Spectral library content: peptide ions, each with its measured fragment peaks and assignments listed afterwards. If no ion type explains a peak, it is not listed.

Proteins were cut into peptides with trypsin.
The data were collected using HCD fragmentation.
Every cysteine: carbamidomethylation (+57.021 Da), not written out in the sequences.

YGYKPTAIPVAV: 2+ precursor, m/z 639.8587
118.086 ... 65 "y1+" | 136.076 ... 134 "imm(Y)" | 171.113 ... 80 "y2-H2O+" | 189.123 ... 205 "y2+" | 221.091 ... 22 "b2+" | 252.134 ... 22 "internal PTA-H2O"
268.165 ... 245 "internal PVA" | 270.145 ... 39 "internal PTA" | 383.229 ... 93 "internal PTAI" | 384.155 ... 28 "b3+" | 385.244 ... 259 "y4+" | 447.740 ... 50 "b8++"
496.266 ... 74 "b9++" | 512.250 ... 24 "b4+" | 710.351 ... 19 "b6+" | 781.387 ... 229 "b7+" | 866.475 ... 67 "a8+" | 876.461 ... 52 "b8-H2O+"
894.471 ... 1000 "b8+" | 1090.590 ... 119 "b10+" | 1161.626 ... 36 "b11+"
ID confidence: confident

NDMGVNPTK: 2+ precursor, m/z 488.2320
104.053 ... 146 "imm(M)" | 129.102 ... 184 "y1-H2O+" | 130.086 ... 71 "y1-NH3+" | 147.112 ... 164 "y1+" | 171.112 ... 38 "internal PT-CO" | 199.107 ... 35 "internal PT"
202.082 ... 285 "a2+" | 212.066 ... 47 "b2-H2O+" | 212.103 ... 37 "internal NP" | 213.050 ... 51 "b2-NH3+" | 230.077 ... 563 "b2+" | 230.149 ... 41 "y2-H2O+"
248.160 ... 88 "y2+" | 271.140 ... 57 "internal GVN" | 327.202 ... 71 "y3-H2O+" | 343.107 ... 35 "b3-H2O+" | 344.091 ... 55 "b3-NH3+" | 345.213 ... 618 "y3+"
361.117 ... 89 "b3+" | 365.180 ... 38 "y7-NH3++" | 401.112 ... 40 "b4-NH3+" | 441.246 ... 52 "y4-H2O+" | 442.230 ... 79 "y4-NH3+" | 459.256 ... 340 "y4+"
558.325 ... 88 "y5+" | 615.346 ... 1000 "y6+" | 746.387 ... 516 "y7+" | 861.410 ... 93 "y8+"
ID confidence: confident

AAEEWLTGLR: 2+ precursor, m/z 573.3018
115.087 ... 241 "a2+" | 143.081 ... 377 "b2+" | 159.092 ... 714 "imm(W)" | 175.119 ... 206 "y1+" | 272.124 ... 192 "b3+" | 330.129 ... 63 "internal AEE"
345.224 ... 260 "y3+" | 446.272 ... 646 "y4+" | 559.356 ... 708 "y5+" | 745.435 ... 1000 "y6+" | 856.468 ... 84 "y7-H2O+" | 874.477 ... 619 "y7+"
985.509 ... 100 "y8-H2O+" | 1003.519 ... 450 "y8+"
ID confidence: confident

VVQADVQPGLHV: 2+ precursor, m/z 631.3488
171.149 ... 454 "a2+" | 172.108 ... 39 "internal QA-CO" | 199.144 ... 199 "b2+" | 200.103 ... 60 "internal QA" | 228.134 ... 120 "internal VQ" | 251.150 ... 36 "internal LH"
255.145 ... 220 "y2+" | 299.171 ... 31 "internal VQA" | 315.130 ... 69 "internal QAD" | 327.202 ... 181 "b3+" | 368.229 ... 32 "y3+" | 398.239 ... 29 "b4+"
405.224 ... 103 "internal PGLH" | 414.198 ... 57 "internal VQAD" | 425.250 ... 42 "y4+" | 513.266 ... 78 "b5+" | 522.303 ... 1000 "y5+" | 523.274 ... 344 "y10-H2O++"
532.280 ... 29 "y10++" | 612.334 ... 27 "b6+" | 633.335 ... 189 "y6-NH3+" | 650.361 ... 44 "y6+" | 749.429 ... 135 "y7+" | 864.456 ... 275 "y8+"
917.481 ... 26 "y9-H2O+" | 935.493 ... 428 "y9+" | 1045.540 ... 77 "y10-H2O+" | 1046.525 ... 236 "y10-NH3+" | 1063.550 ... 168 "y10+"
ID confidence: confident